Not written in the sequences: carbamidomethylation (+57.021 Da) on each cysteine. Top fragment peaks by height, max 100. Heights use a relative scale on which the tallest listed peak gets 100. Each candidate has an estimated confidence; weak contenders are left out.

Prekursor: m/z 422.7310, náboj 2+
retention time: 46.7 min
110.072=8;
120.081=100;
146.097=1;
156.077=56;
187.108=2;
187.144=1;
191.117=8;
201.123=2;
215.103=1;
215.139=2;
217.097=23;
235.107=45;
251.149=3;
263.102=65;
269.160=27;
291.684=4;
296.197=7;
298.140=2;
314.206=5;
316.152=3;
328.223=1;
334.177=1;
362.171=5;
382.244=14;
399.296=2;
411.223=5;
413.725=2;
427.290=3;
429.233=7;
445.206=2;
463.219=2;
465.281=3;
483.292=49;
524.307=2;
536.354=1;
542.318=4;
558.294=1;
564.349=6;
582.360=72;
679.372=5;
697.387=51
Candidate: FDVTLLH
Confidence: high, 99%
Mods: none; Matched intensity: 92%; Neutral mass: 843.447 Da; Residues the ladder does not order: none
Fragment annotation: 110.072 -> immonium H; 120.081 -> immonium F; 156.077 -> y1; 187.108 -> int. DV-28; 187.144 -> int. TL-28; 201.123 -> int. VT; 215.103 -> int. DV; 215.139 -> int. TL; 235.107 -> a2; 251.149 -> y2-18; 263.102 -> b2; 269.160 -> y2; 291.684 -> y5^2+; 296.197 -> int. VTL-18; 298.140 -> int. DVT-18; 314.206 -> int. VTL; 316.152 -> int. DVT; 328.223 -> int. TLL; 334.177 -> a3; 362.171 -> b3; 382.244 -> y3; 413.725 -> precursor-18^2+; 427.290 -> int. VTLL; 429.233 -> int. DVTL; 445.206 -> b4-18; 463.219 -> b4; 465.281 -> y4-18; 483.292 -> y4; 558.294 -> b5-18; 564.349 -> y5-18; 582.360 -> y5; 679.372 -> y6-18; 697.387 -> y6

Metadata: Species sampled: Homo sapiens. Precursors were fragmented using HCD.